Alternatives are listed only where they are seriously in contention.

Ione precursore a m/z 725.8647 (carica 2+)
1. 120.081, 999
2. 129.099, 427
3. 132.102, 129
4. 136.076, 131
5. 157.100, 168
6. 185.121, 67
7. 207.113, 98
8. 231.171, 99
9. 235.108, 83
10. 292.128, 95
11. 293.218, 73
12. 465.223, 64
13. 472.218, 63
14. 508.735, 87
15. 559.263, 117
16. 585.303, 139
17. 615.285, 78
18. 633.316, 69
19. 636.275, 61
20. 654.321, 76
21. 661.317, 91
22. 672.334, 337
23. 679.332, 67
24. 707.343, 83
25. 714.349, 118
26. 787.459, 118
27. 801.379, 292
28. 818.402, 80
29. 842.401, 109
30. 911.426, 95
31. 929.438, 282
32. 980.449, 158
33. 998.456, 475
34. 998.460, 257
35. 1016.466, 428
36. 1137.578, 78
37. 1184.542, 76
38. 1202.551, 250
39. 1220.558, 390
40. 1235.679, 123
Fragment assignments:
132.102: y1 +L
231.171: y2 +V
672.334: b7
801.379: b8 +E
929.438: b9 +Q
1016.466: b10 +S
1220.558: b12 +FG
654.321: b7-H2O
911.426: b9-H2O
998.456: b10-H2O
1202.551: b12-H2O
207.113: internal-SF-CO
235.108: internal-SF
292.128: internal-SFG
472.218: internal-PGPYG
585.303: internal-PGPYGI
120.081: imm(F)
136.076: imm(Y)
Best candidate: SPGPYGIEQSFGVL
Certainty: 90%
PTMs: none
Chemical formula: C67H99N15O21
Precursor error: +0.6 ppm
Bond coverage: 6 of 13
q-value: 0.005
Specificity: one end was not made by the enzyme

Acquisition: The protein sample was treated with trypsin for digestion.